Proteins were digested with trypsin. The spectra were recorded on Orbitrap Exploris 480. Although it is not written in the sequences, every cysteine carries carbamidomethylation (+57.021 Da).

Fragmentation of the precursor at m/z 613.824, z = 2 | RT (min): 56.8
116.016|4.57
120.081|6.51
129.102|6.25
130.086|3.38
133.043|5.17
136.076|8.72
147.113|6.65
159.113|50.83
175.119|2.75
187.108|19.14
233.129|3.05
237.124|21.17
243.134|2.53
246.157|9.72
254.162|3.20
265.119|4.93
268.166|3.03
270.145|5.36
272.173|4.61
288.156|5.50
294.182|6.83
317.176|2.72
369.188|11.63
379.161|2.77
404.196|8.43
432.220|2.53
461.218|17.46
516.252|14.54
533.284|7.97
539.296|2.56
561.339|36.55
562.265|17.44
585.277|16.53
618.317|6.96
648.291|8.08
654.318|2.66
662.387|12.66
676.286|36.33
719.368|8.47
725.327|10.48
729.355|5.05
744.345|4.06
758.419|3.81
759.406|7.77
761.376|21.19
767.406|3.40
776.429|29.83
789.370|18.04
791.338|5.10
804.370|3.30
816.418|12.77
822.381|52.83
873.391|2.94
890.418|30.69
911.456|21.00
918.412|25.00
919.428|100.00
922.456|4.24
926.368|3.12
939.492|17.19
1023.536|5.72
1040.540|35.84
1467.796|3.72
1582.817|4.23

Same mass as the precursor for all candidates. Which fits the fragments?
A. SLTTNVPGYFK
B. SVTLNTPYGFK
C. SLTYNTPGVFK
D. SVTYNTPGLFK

SVTYNTPGLFK, choice D. Looking at matched b and y ions, we get 2 for A, 6 for B, 2 for C and 9 for D.

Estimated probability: 99%
Identified fragments: 120.081 (imm(F)); 129.102 (y1-H2O); 130.086 (y1-NH3); 136.076 (imm(Y)); 147.113 (y1); 159.113 (a2); 187.108 (b2); 268.166 (int PGL); 270.145 (b3-H2O); 288.156 (b3); 294.182 (y2); 379.161 (int TYN); 561.339 (y5); 662.387 (y6); 758.419 (y7-H2O); 759.406 (y7-NH3); 776.429 (y7); 939.492 (y8); 1040.540 (y9)